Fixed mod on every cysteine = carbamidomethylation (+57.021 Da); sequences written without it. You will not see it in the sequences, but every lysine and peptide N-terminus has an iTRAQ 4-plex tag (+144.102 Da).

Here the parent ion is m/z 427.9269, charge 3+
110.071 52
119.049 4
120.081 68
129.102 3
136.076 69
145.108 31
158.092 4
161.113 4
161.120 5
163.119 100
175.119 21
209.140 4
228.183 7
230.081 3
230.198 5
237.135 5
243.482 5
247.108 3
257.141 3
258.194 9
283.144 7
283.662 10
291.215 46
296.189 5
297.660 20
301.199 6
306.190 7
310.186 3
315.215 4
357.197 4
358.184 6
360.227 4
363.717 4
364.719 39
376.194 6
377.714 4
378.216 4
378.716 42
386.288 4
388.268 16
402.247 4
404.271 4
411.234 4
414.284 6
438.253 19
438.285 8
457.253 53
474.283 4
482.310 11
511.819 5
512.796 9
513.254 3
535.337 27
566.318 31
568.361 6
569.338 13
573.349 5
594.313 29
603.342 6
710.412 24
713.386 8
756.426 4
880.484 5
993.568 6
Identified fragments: 291.22 y1 +K; 438.29 y2 +F; 535.34 y3 +P; 404.27 y4^2 +K; 512.80 y6^2 +GC; 258.19 b1 +L; 315.22 b2 +G; 230.20 a1; 120.08 immonium F; 145.11 whole tag
ID: LGCKPFK
Confidence: very high
Formula: C51[13C]9H100N13[15N]3O12S; Calculated monoisotopic mass: 1280.7640 Da; Share of listed intensity explained: 22%; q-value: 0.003; Protein match: Polypeptide N-acetylgalactosaminyltransferase 2 (Galnt2, Q6PB93); Protein positions: 420-426; Organism: Mus musculus; Neutral mass: 1280.759 Da; Residues whose order the peaks leave open: none

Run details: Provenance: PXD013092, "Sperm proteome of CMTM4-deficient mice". The material is from Mus musculus. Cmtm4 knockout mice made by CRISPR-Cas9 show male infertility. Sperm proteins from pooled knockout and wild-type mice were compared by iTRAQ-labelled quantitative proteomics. Experimental condition: material: sperm; itraq mix: Cmtm4 knockout and wild type. The enzyme used for digestion was trypsin. Instrument of acquisition: Q Exactive.